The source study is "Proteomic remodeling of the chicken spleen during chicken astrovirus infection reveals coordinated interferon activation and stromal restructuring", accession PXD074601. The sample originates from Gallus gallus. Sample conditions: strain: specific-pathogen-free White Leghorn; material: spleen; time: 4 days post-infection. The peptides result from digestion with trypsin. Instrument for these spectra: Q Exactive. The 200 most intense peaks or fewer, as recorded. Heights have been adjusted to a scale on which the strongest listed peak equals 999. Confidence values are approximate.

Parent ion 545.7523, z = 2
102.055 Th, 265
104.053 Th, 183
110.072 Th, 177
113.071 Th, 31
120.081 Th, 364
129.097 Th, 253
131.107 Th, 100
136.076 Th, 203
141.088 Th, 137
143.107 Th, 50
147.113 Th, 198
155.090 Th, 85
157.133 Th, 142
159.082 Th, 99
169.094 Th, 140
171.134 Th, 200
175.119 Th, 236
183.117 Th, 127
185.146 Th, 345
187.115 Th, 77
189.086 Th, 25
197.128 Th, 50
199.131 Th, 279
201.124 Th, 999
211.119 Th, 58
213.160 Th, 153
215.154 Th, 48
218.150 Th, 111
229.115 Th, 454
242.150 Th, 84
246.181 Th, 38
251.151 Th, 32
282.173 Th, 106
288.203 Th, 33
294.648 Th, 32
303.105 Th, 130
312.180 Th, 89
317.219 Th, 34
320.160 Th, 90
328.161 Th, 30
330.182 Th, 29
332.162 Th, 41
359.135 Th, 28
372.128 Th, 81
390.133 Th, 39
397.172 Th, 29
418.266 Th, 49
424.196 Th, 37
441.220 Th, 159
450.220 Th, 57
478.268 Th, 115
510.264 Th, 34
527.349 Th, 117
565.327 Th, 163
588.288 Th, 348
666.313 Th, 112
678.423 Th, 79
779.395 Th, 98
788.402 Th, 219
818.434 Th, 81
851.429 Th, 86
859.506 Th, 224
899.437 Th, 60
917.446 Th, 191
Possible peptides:
1) [+42.0106]-MESIFHER (99%)
Mass error: -1.2 ppm | Explained intensity: 27% | Bond coverage: 6 of 7 | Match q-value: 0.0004 | Protein: Ataxin-3 (ATXN3, Q9W689) | Species: Gallus gallus | Measured neutral mass: 1089.490 Da
Explained peaks:
  102.055 imm(E)
  104.053 imm(M)
  110.072 imm(H)
  120.081 imm(F)
  175.119 y1
  294.648 y4^2
  390.133 b3
  424.196 y3-NH3
  441.220 y3
  450.220 y7-H2O^2
  588.288 y4
  788.402 y6
  899.437 y7-H2O
  917.446 y7